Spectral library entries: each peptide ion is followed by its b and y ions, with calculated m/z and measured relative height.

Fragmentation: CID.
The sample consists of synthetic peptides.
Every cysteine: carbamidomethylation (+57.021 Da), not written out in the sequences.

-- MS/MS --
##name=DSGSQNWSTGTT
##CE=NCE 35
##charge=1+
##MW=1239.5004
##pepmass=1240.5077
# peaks
1) {347.120, 1} b4
2) {379.182, 4} y4
3) {466.214, 21} y5
4) {475.178, 13} b5
5) {589.221, 53} b6
6) {652.294, 200} y6
7) {766.337, 173} y7
8) {775.301, 999} b7
9) {862.333, 379} b8
10) {894.395, 80} y8
11) {963.380, 546} b9
12) {981.427, 44} y9
13) {1020.402, 322} b10
14) {1038.449, 152} y10
15) {1121.449, 940} b11
16) {1125.481, 59} y11

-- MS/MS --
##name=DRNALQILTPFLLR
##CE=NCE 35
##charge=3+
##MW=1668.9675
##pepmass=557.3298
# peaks
1) {175.119, 10} y1
2) {201.147, 3} y3++
3) {229.111, 6} b4++
4) {272.135, 3} b2
5) {274.681, 1} y4++
6) {285.653, 12} b5++
7) {288.203, 24} y2
8) {323.208, 290} y5++
9) {349.683, 91} b6++
10) {373.732, 196} y6++
11) {386.178, 5} b3
12) {401.287, 19} y3
13) {406.225, 418} b7++
14) {430.274, 42} y7++
15) {457.215, 97} b4
16) {462.767, 997} b8++
17) {486.816, 68} y8++
18) {513.291, 999} b9++
19) {548.355, 60} y4
20) {570.299, 83} b5
21) {635.351, 12} b11++
22) {645.408, 944} y5
23) {691.893, 81} b12++
24) {698.358, 194} b6
25) {746.456, 702} y6
26) {748.435, 83} b13++
27) {811.442, 193} b7
28) {859.540, 152} y7
29) {924.526, 71} b8
30) {972.624, 52} y8
31) {1025.574, 74} b9
32) {1100.683, 3} y9

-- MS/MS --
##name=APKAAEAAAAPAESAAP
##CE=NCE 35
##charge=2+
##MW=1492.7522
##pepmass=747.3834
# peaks
1) {355.695, 9} b8++
2) {439.266, 35} b5
3) {474.219, 10} y5
4) {475.259, 9} b11++
5) {510.777, 13} b12++
6) {545.257, 12} y6
7) {568.309, 56} b6
8) {575.299, 34} b13++
9) {618.815, 174} b14++
10) {639.346, 86} b7
11) {642.309, 301} y7
12) {654.333, 655} b15++
13) {663.338, 15} y15++
14) {689.852, 999} b16++
15) {710.383, 229} b8
16) {713.346, 105} y8
17) {781.420, 319} b9
18) {784.384, 11} y9
19) {852.457, 430} b10
20) {855.421, 11} y10
21) {926.458, 25} y11
22) {949.510, 21} b11
23) {1020.547, 17} b12
24) {1126.537, 6} y13
25) {1197.575, 15} y14
26) {1307.659, 29} b15
27) {1378.696, 37} b16

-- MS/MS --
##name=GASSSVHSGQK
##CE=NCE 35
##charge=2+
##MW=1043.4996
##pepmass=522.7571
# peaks
1) {216.098, 124} b3
2) {278.646, 97} y5++
3) {332.193, 121} y3
4) {357.164, 91} b8++
5) {385.675, 42} b9++
6) {390.162, 55} b5
7) {415.212, 248} y8++
8) {419.225, 413} y4
9) {449.704, 213} b10++
10) {458.728, 999} y9++
11) {489.230, 619} b6
12) {494.246, 383} y10++
13) {556.284, 140} y5
14) {626.289, 399} b7
15) {655.352, 579} y6
16) {713.321, 237} b8
17) {742.384, 319} y7
18) {829.416, 210} y8
19) {898.401, 110} b10
20) {916.448, 180} y9

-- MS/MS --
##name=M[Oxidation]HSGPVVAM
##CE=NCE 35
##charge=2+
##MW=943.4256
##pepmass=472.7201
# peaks
1) {150.058, 220} y1
2) {215.081, 17} b4++
3) {221.095, 438} y2
4) {263.608, 10} b5++
5) {285.102, 17} b2
6) {313.142, 17} b6++
7) {320.164, 146} y3
8) {362.676, 197} b7++
9) {372.134, 25} b3
10) {398.195, 999} b8++
11) {399.202, 418} y8++
12) {419.232, 22} y4
13) {429.155, 63} b4
14) {516.285, 13} y5
15) {526.208, 6} b5
16) {573.307, 8} y6
17) {625.276, 269} b6
18) {660.339, 20} y7
19) {724.345, 841} b7
20) {795.382, 595} b8
21) {797.397, 9} y8

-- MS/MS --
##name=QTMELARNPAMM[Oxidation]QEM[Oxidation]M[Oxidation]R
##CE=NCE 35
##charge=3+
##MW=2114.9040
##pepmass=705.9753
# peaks
1) {230.114, 46} b2
2) {235.099, 16} y3++
3) {322.154, 51} y2
4) {361.154, 49} b3
5) {363.649, 53} y5++
6) {437.167, 212} y6++
7) {469.190, 162} y3
8) {490.197, 64} b4
9) {502.687, 230} y7++
10) {521.261, 129} b9++
11) {538.206, 43} y8++
12) {586.732, 521} y9++
13) {598.232, 258} y4
14) {603.281, 162} b5
15) {622.300, 72} b11++
16) {643.753, 314} y10++
17) {674.318, 193} b6
18) {721.804, 326} y11++
19) {726.291, 166} y5
20) {757.323, 705} y12++
21) {813.865, 402} y13++
22) {824.368, 34} b14++
23) {830.419, 83} b7
24) {873.326, 285} y6
25) {878.386, 999} y14++
26) {943.906, 904} y15++
27) {971.403, 90} b16++
28) {994.430, 124} y16++
29) {1004.367, 312} y7
30) {1041.515, 79} b9
31) {1075.404, 29} y8
32) {1112.552, 39} b10
33) {1172.457, 14} y9
34) {1243.592, 8} b11
35) {1286.500, 7} y10
36) {1390.628, 7} b12

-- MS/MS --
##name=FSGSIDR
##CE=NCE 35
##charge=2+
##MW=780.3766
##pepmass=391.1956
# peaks
1) {175.119, 46} y1
2) {235.108, 465} b2
3) {274.145, 45} y5++
4) {290.146, 36} y2
5) {292.129, 12} b3
6) {317.661, 8} y6++
7) {379.161, 42} b4
8) {403.230, 82} y3
9) {490.262, 64} y4
10) {492.245, 12} b5
11) {547.283, 999} y5
12) {607.272, 36} b6
13) {634.315, 207} y6

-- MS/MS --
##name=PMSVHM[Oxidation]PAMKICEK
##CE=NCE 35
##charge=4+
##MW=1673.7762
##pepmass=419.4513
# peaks
1) {147.113, 24} y1
2) {218.597, 4} y3++
3) {226.460, 6} y5+++
4) {229.101, 26} b2
5) {270.140, 17} y6+++
6) {275.139, 37} y4++
7) {276.634, 175} b5++
8) {316.133, 21} b3
9) {326.170, 386} y8+++
10) {339.186, 19} y5++
11) {350.151, 427} b6++
12) {375.182, 85} y9+++
13) {376.178, 36} b10+++
14) {398.678, 84} b7++
15) {413.873, 111} b11+++
16) {434.196, 47} b8++
17) {436.186, 43} y3
18) {440.225, 44} y7++
19) {453.891, 28} y11+++
20) {467.217, 21} b12+++
21) {482.902, 247} y12+++
22) {488.751, 999} y8++
23) {499.716, 36} b9++
24) {526.582, 292} y13+++
25) {549.270, 54} y4
26) {552.260, 53} b5
27) {562.269, 125} y9++
28) {563.764, 49} b10++
29) {620.306, 26} b11++
30) {630.799, 58} y10++
31) {677.365, 10} y5
32) {680.333, 7} y11++
33) {699.295, 69} b6
34) {700.321, 35} b12++
35) {723.849, 14} y12++
36) {796.348, 1} b7
37) {808.406, 15} y6
38) {867.385, 1} b8
39) {976.495, 2} y8
40) {998.426, 2} b9

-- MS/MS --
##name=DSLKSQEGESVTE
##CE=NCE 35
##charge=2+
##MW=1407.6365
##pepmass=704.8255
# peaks
1) {203.066, 3} b2
2) {249.108, 475} y2
3) {316.150, 34} b3
4) {330.172, 12} b6++
5) {348.177, 39} y3
6) {423.204, 3} b8++
7) {435.209, 259} y4
8) {444.245, 81} b4
9) {487.725, 27} b9++
10) {531.241, 109} b10++
11) {531.277, 109} b5
12) {547.254, 8} y10++
13) {564.251, 31} y5
14) {580.775, 105} b11++
15) {603.796, 138} y11++
16) {621.273, 257} y6
17) {631.299, 860} b12++
18) {647.312, 26} y12++
19) {659.336, 206} b6
20) {750.315, 163} y7
21) {788.378, 344} b7
22) {845.400, 73} b8
23) {878.374, 34} y8
24) {965.406, 339} y9
25) {974.443, 725} b9
26) {1061.475, 140} b10
27) {1093.501, 114} y10
28) {1160.543, 999} b11
29) {1206.585, 9} y11
30) {1261.591, 62} b12
31) {1293.617, 1} y12

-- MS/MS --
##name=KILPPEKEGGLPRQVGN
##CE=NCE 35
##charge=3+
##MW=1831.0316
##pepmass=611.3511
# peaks
1) {178.139, 1} b3++
2) {190.082, 4} y2
3) {242.186, 31} b2
4) {275.192, 5} b5++
5) {287.159, 2} y5++
6) {289.151, 3} y3
7) {335.685, 35} y6++
8) {355.270, 172} b3
9) {392.227, 6} y7++
10) {403.760, 4} b7++
11) {417.209, 6} y4
12) {449.249, 5} y9++
13) {452.323, 45} b4
14) {468.282, 20} b8++
15) {496.792, 28} b9++
16) {513.770, 8} y10++
17) {525.303, 16} b10++
18) {573.310, 59} y5
19) {577.817, 39} y11++
20) {581.845, 135} b11++
21) {630.372, 8} b12++
22) {642.339, 8} y12++
23) {670.363, 323} y6
24) {678.419, 42} b6
25) {690.865, 104} y13++
26) {708.422, 18} b13++
27) {739.392, 999} y14++
28) {772.451, 38} b14++
29) {783.447, 16} y7
30) {795.934, 559} y15++
31) {806.513, 36} b7
32) {821.986, 64} b15++
33) {840.469, 34} y8
34) {850.496, 194} b16++
35) {852.476, 812} y16++
36) {897.490, 71} y9
37) {935.556, 3} b8
38) {992.578, 4} b9
39) {1026.533, 34} y10
40) {1049.599, 3} b10
41) {1154.628, 5} y11
42) {1162.683, 17} b11
43) {1259.736, 1} b12
44) {1283.670, 2} y12
45) {1380.723, 9} y13
46) {1415.837, 1} b13
47) {1477.776, 2} y14

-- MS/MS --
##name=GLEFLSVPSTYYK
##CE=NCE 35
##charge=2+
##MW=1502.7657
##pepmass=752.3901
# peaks
1) {300.155, 38} b3
2) {310.176, 52} y2
3) {379.690, 2} y6++
4) {429.224, 40} y7++
5) {447.224, 105} b4
6) {473.239, 74} y3
7) {560.308, 395} b5
8) {574.287, 47} y4
9) {647.340, 248} b6
10) {661.319, 52} y5
11) {667.337, 44} y11++
12) {723.879, 14} y12++
13) {746.408, 1} b7
14) {758.372, 277} y6
15) {843.461, 12} b8
16) {857.440, 452} y7
17) {930.493, 8} b9
18) {944.472, 999} y8
19) {1031.541, 20} b10
20) {1057.556, 221} y9
21) {1194.604, 23} b11
22) {1204.625, 150} y10
23) {1333.667, 12} y11
24) {1357.667, 28} b12